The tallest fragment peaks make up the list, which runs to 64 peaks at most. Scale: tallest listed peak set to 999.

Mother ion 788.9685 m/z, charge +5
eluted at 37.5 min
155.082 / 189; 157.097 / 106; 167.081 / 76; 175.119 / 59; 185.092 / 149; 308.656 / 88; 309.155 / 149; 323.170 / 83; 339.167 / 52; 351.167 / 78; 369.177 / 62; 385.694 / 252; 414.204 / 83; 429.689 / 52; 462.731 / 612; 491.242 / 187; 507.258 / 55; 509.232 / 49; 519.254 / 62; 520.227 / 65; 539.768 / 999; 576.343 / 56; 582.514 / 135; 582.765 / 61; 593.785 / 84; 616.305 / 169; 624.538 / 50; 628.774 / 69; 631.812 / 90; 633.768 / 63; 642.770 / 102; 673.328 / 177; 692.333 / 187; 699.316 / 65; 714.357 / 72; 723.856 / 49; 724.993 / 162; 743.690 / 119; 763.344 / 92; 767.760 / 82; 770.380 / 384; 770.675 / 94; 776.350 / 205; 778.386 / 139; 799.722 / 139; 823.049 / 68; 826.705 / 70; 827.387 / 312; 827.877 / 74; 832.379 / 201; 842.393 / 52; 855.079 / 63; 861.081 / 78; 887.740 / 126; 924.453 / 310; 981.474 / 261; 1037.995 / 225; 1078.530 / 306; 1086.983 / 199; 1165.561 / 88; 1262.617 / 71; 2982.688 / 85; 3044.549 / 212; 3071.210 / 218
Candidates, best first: {"[+304.2071]-RDS[+79.9663]DMASHIQQPGGHGNPGPAPSPSPGPGPGPGASER": "more likely than not", "[+304.2071]-RDSDMAS[+79.9663]HIQQPGGHGNPGPAPSPSPGPGPGPGASER": "less likely"}
The site of the modification is ambiguous.
Species: Mus musculus; Observed mass: 3939.806 Da
Explained peaks (top candidate):
155.082: int(PG)
157.097: int(PS-CO)
167.081: int(PS-H2O)
175.119: y1
185.092: int(PS)
308.656: y6++
309.155: int(PGPG)
323.170: int(PGPA)
339.167: int(PSPG)
369.177: int(PSPS)
385.694: y8++
414.204: y9++
429.689: b4++
462.731: y10++
491.242: y11++
507.258: int(PGPAPS)
509.232: b10+++
519.254: y5
520.227: int(PGGHGN)
539.768: y12++
576.343: b2
593.785: b8-H3PO4++
616.305: y6
631.812: y14++
633.768: b8-H2O++
642.770: b8++
673.328: y7
699.316: b9++
714.357: b10-H3PO4++
723.856: y16++
724.993: b17+++
763.344: b10++
770.380: y8
776.350: b19+++
778.386: b11-H3PO4++
832.379: b21+++
924.453: y10
981.474: y11
1037.995: b17-H3PO4++
1078.530: y12
1086.983: b17++
1165.561: y13
1262.617: y14

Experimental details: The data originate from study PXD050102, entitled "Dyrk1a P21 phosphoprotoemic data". Organism of origin: Mus musculus. Sample conditions: material: whole brain; time: postnatal day 21; extract: phosphopeptide immunoaffinity enrichment. Protease for the digest: trypsin. Instrument: Orbitrap Fusion; fragmentation: HCD.